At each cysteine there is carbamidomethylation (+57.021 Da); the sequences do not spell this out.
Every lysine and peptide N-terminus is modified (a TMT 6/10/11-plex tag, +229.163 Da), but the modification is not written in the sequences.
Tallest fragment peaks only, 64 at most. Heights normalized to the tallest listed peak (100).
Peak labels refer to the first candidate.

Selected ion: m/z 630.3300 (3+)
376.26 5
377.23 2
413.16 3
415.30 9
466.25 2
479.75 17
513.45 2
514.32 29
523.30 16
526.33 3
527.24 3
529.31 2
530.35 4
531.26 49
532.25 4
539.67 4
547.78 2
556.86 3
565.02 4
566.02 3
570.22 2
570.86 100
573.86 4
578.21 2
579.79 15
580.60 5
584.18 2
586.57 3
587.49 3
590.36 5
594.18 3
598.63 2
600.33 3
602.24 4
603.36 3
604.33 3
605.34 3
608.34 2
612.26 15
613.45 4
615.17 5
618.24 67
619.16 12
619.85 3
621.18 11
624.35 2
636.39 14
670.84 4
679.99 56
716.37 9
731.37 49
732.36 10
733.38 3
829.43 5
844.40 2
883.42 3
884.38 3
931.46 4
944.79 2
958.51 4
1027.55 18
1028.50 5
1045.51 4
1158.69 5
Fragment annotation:
415.30  b6²⁺
466.25  y9²⁺
479.75  b7²⁺
523.30  b8²⁺
531.26  y5 or b3
570.86  b9-H2O²⁺
579.79  b9²⁺
587.49  y11²⁺
618.24  y6
619.16  y6+i
636.39  b10²⁺
679.99  y13²⁺ or b11²⁺
716.37  b5
731.37  y7
732.36  y7+i
829.43  b6
844.40  y8
931.46  y9
958.51  b7
1027.55  b8-H2O
1045.51  b8
1158.69  b9
Best match: SVN(deam)GQIESLISPDGSR - tentative, 55%; alternatively SVNGQ(deam)IESLISPDGSR - speculative, 25%
The site of the modification is ambiguous.

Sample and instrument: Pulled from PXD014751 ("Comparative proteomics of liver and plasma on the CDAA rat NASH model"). Sample: Rattus norvegicus. Sample details: strain: Han Wistar (RjHan:WI); time: 12 weeks on diet; diet: CDAA and CSAA animals mixed in one TMT plex. Enzyme: trypsin. Note that the data were acquired on Orbitrap Fusion Lumos with CID fragmentation. Fragment m/z values are accurate only to about 0.5.